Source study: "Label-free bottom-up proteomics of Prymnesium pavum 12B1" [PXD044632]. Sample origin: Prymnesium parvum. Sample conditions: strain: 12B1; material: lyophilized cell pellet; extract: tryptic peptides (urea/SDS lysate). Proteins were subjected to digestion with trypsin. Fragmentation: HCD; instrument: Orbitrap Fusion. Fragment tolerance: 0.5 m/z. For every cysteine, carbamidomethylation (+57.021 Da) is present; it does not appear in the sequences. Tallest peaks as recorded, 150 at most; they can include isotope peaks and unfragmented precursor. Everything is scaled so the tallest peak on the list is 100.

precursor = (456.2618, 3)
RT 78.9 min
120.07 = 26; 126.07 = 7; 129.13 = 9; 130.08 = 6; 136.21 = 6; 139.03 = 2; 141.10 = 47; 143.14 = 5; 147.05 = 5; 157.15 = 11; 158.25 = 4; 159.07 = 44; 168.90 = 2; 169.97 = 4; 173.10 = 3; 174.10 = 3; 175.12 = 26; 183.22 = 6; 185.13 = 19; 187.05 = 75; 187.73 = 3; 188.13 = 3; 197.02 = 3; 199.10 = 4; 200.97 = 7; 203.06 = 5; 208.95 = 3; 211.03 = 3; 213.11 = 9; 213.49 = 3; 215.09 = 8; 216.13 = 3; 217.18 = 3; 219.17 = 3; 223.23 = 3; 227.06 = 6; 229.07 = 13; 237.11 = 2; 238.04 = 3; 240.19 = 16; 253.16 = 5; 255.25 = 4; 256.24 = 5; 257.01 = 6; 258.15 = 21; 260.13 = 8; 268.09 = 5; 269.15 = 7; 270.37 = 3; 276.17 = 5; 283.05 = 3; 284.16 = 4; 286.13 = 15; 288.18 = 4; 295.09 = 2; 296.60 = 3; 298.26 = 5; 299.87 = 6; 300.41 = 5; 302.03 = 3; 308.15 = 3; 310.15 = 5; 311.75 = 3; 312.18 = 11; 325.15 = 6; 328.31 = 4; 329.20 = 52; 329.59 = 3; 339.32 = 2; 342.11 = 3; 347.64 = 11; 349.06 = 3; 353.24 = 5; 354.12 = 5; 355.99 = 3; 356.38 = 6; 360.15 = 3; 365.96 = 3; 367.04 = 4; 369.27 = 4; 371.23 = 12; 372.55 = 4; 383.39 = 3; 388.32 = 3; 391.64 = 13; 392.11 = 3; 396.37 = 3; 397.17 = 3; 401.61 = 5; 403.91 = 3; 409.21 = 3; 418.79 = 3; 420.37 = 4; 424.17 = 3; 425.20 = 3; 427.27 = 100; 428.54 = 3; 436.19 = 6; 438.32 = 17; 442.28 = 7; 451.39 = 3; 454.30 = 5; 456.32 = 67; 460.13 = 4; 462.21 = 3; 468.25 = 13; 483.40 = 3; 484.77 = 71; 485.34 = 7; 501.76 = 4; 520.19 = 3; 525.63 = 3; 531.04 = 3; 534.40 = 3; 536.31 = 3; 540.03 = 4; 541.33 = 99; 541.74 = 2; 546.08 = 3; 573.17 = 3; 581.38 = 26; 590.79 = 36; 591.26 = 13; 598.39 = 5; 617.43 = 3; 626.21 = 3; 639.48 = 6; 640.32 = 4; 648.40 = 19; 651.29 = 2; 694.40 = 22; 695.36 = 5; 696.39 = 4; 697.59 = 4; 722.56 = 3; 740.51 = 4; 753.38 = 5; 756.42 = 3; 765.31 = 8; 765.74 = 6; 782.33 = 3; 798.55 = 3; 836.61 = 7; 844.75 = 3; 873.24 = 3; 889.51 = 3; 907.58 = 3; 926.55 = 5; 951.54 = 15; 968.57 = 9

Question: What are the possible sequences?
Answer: ADVLDAALLRPGR
Conf.: secure, 99%

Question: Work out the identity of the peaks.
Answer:
- 157.15: y1-H2O
- 159.07: a2
- 175.12: y1
- 187.05: b2
- 215.09: y2-NH3
- 258.15: a3
- 286.13: b3
- 312.18: y3-NH3
- 329.20: y3
- 371.23: a4
- 391.64: y7(2+)
- 427.27: y8(2+)
- 468.25: y4-NH3
- 484.77: y9(2+)
- 541.33: y10(2+)
- 581.38: y5-NH3
- 590.79: y11(2+)
- 598.39: y5
- 648.40: y12(2+)
- 694.40: y6-NH3
- 695.36: y6-NH3 M+1
- 951.54: y9-NH3
- 968.57: y9

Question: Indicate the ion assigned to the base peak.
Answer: m/z 427.27 = y8(2+); the last 8 residues (AALLRPGR), charge 2+.